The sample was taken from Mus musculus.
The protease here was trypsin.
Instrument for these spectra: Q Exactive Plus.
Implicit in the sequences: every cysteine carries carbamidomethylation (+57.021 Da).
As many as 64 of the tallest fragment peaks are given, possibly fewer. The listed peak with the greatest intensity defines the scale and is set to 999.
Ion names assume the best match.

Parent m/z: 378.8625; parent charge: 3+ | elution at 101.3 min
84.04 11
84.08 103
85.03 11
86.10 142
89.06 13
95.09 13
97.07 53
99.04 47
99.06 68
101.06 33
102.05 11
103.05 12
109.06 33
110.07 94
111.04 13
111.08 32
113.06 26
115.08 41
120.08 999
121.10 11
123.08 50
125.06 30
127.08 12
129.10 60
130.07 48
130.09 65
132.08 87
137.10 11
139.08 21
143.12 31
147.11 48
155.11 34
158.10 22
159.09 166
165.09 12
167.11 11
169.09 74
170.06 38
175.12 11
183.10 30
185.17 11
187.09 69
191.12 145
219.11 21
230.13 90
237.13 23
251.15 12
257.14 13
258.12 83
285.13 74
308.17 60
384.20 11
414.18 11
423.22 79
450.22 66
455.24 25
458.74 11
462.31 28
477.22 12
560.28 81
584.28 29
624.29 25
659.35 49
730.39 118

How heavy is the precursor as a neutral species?
The value is 1133.566 Da, the product of (m/z − 1.00728) and 3.

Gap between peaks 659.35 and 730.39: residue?
Delta = 71.04; match: alanine (A) (residue mass 71.04).

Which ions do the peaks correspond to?
147.11 [y_1 +K]; 423.22 [y_3 +FE]; 560.28 [y_4 +H]; 659.35 [y_5 +V]; 730.39 [y_6 +A]; 458.74 [y_7++ +W]; 219.11 [b_2 +FA]; 129.10 [y_1-H2O]; 130.09 [y_1-NH3]; 450.22 [y_7-NH3++]; 191.12 [a_2]; 230.13 [int AW-CO]; 237.13 [int VH]; 257.14 [int HF-CO]; 258.12 [int AW]; 285.13 [int HF]; 308.17 [int AVH]; 384.20 [int VHF]; 414.18 [int HFE]; 455.24 [int AVHF]; 84.04 [immonium E-H2O]; 84.08 [immonium K-NH3]; 102.05 [immonium E]; 110.07 [immonium H]; 120.08 [immonium F]; 159.09 [immonium W]

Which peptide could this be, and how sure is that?
FAWAVHFEK [0.99]

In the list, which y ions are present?
y1, y3, y4, y5, y6 and y7.

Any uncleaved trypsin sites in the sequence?
Missed sites: 0.

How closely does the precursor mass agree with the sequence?
Calculated m/z: 378.8625; error: -0.1 ppm.

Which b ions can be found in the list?
b2.